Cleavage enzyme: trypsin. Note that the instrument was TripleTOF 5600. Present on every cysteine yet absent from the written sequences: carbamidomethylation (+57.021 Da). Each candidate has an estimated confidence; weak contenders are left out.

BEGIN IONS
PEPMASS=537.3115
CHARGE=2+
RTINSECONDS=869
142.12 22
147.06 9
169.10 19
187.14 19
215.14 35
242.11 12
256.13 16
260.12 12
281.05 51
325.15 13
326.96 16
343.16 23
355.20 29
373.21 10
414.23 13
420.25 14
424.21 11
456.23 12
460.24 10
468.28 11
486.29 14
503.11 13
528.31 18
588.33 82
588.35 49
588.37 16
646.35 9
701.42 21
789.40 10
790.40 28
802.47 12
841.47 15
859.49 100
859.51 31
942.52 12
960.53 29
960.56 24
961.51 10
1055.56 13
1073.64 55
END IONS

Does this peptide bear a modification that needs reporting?
No.

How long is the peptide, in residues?
Residues: 11.

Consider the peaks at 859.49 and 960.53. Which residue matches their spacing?
Observed 101.04, residue mass 101.05, matched to threonine (T).

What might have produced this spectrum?
ITGTIPASSVK (99%)

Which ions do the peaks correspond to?
169.10 → int. PA
215.14 → b(2)
256.13 → int. PAS
343.16 → int. PASS
355.20 → b(4)-H2O
373.21 → b(4)
420.25 → y(4)
468.28 → b(5)-H2O
486.29 → b(5)
528.31 → p-H2O^2
588.33 → y(6)
701.42 → y(7)
802.47 → y(8)
841.47 → y(9)-H2O
859.49 → y(9)
942.52 → y(10)-H2O
960.53 → y(10)

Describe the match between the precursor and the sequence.
The theoretical value, m/z 537.3137, yields a relative error of -4.1 ppm.